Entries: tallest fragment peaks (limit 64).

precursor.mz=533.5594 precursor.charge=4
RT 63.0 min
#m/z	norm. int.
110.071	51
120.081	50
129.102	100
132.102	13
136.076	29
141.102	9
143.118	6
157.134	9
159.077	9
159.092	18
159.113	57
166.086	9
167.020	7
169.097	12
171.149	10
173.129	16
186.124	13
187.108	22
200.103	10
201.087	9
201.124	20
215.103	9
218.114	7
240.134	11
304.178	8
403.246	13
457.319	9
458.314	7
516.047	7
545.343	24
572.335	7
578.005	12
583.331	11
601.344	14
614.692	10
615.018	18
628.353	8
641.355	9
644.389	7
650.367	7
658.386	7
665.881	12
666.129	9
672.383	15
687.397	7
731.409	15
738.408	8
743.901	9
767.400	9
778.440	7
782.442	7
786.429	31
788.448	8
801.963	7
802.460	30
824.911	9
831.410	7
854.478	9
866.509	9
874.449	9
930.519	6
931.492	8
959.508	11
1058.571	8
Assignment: ASIQKFGERALKAWSVARL
Chance of being right: 99%
Modifications: none
Precursor error: +1.1 ppm
Explained intensity: 24%
Bonds covered: 10 of 18
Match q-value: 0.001
From protein: Albumin (ALB, P02769)
Organism: Bos taurus
Precursor neutral mass: 2130.208 Da
Order taken from the database: K5-L11, V16-R18
Peak assignments: 120.08 imm F; 132.10 y1; 159.08 b2; 159.09 imm W; 458.31 y4; 545.34 y5; 578.01 y15³⁺; 601.34 b11²⁺; 658.39 y17³⁺; 687.40 y18³⁺; 731.41 y6; 802.46 y7; 866.51 y15²⁺; 930.52 y16²⁺

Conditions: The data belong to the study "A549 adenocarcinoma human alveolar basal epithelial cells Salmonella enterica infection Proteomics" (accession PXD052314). Organisms in this study: Escherichia coli and Homo sapiens. Sample details: strain: A549; material: cells. Keep in mind that nobody digested this sample with a protease before measuring it. Instrument: Orbitrap Exploris 480; fragmentation: HCD.